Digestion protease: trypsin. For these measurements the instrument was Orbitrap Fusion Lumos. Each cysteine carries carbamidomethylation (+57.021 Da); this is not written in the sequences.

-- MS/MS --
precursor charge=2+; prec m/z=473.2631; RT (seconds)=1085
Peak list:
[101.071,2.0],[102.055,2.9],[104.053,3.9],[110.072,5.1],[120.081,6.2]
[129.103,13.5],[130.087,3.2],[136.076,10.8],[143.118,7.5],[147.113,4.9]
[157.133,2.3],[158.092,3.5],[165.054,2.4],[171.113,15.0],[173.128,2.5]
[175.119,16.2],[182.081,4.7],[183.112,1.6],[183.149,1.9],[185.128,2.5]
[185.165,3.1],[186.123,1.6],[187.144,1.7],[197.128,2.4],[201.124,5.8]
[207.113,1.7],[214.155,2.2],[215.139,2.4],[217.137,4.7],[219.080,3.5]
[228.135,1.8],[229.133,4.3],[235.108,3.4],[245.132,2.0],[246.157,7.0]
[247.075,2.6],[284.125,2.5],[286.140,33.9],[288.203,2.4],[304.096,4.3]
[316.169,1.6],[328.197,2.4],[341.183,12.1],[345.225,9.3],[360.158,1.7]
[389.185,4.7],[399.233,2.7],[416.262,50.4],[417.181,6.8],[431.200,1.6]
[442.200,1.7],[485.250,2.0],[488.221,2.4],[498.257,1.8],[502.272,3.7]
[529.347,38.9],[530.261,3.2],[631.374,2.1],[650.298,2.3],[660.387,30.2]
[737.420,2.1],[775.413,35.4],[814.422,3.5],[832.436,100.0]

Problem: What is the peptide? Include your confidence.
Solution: IGDMIAVAR (high)

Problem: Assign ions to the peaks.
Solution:
- y8, 832.436
- y4, 416.262
- y5, 529.347
- y7, 775.413
- b3, 286.140
- y6, 660.387
- y1, 175.119
- b2, 171.113
- y3, 345.225
- a2, 143.118
- y2, 246.157
- b4, 417.181
- a4, 389.185
- internal-MI-CO, 217.137
- y2-NH3, 229.133
- internal-GDM, 304.096
- immonium M, 104.053
- a5, 502.272
- internal-DM-CO, 219.080
- y1-NH3, 158.092
- y8-H2O, 814.422
- b5, 530.261
- y4-NH3, 399.233
- internal-DM, 247.075
- internal-IA, 185.128
- y3-NH3, 328.197
- internal-IA-CO, 157.133
- internal-MI, 245.132
- internal-DMI, 360.158
- internal-DMIA, 431.200
- internal-MIA, 316.169